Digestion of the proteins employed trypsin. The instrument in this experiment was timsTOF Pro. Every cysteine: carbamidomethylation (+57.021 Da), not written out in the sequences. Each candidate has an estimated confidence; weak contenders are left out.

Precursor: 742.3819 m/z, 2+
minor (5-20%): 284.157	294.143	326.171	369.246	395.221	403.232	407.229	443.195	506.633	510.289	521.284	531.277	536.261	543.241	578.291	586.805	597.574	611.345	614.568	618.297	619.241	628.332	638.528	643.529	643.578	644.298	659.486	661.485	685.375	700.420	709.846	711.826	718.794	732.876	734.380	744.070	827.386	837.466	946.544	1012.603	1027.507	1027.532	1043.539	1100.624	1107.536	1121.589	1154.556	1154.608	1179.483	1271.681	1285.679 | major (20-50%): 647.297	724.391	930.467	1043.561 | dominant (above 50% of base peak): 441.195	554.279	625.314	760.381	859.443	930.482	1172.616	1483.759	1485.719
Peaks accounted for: y8 at 859.443, parent at 1483.759, b5 at 554.279, y9 at 930.482, b4 at 441.195, b6 at 625.314, y11 at 1172.616, y7 at 760.381, y10 at 1043.561, y6 at 647.297, b7 at 724.391, y4 at 403.232, y11-H2O at 1154.608, y11^2+ at 586.805, b5-H2O at 536.261, b8 at 837.466, internal PVE at 326.171, y11-NH3^2+ at 578.291, internal PVEIA at 510.289, b3-H2O at 294.143, a3 at 284.157, y12 at 1271.681
Candidate sequences:
1. DPVEIAVIEDGQAK (confidence 99%)
Precursor mass error: -4.9 ppm | Precursor neutral mass: 1482.749 Da